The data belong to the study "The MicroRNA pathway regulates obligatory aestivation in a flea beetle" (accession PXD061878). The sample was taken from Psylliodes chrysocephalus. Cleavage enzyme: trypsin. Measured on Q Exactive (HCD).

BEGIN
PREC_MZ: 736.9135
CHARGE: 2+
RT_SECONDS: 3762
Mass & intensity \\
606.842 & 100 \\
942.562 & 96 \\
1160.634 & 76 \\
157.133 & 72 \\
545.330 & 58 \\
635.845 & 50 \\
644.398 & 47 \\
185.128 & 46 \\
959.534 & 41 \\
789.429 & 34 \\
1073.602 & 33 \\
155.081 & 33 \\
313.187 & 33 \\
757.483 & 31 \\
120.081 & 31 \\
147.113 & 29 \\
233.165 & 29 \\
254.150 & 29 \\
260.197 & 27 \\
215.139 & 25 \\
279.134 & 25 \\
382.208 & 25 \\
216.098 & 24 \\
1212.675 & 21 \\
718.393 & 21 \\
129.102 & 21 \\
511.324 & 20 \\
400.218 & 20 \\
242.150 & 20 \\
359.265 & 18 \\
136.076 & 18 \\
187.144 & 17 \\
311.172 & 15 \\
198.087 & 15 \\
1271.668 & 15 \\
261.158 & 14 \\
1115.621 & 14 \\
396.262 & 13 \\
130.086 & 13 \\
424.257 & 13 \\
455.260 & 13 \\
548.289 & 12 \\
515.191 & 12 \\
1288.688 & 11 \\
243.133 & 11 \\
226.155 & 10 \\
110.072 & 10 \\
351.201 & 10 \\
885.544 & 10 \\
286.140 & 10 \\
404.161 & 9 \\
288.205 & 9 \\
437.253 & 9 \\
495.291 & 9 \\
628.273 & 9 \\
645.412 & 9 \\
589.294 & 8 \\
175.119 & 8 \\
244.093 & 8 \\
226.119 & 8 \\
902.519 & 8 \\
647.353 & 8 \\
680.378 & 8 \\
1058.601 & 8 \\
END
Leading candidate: ALQSMGQIVGEVLK
ID confidence: almost certain, 99%
Chemical formula: C64H113N17O20S; Calculated mass: 1471.8069 Da; Bond coverage: 11 of 13; Protein: AAA+ ATPase domain-containing protein (PSYICH_LOCUS13174, A0A9P0GLE8); Location: 52-65; Protein's organism: Psylliodes chrysocephalus
Marked peaks:
m/z 147.113: y1
m/z 260.197: y2
m/z 359.265: y3
m/z 545.330: y5
m/z 644.398: y6
m/z 757.483: y7
m/z 885.544: y8
m/z 942.562: y9
m/z 1073.602: y10
m/z 1160.634: y11
m/z 1288.688: y12
m/z 185.128: b2
m/z 313.187: b3
m/z 400.218: b4
m/z 129.102: y1-H2O
m/z 130.086: y1-NH3
m/z 1271.668: y12-NH3
m/z 635.845: y12-H2O++
m/z 382.208: b4-H2O
m/z 157.133: a2
m/z 198.087: int(QS-H2O)
m/z 216.098: int(QS)
m/z 242.150: int(LQ)
m/z 286.140: int(VGE)
m/z 404.161: int(QSMG)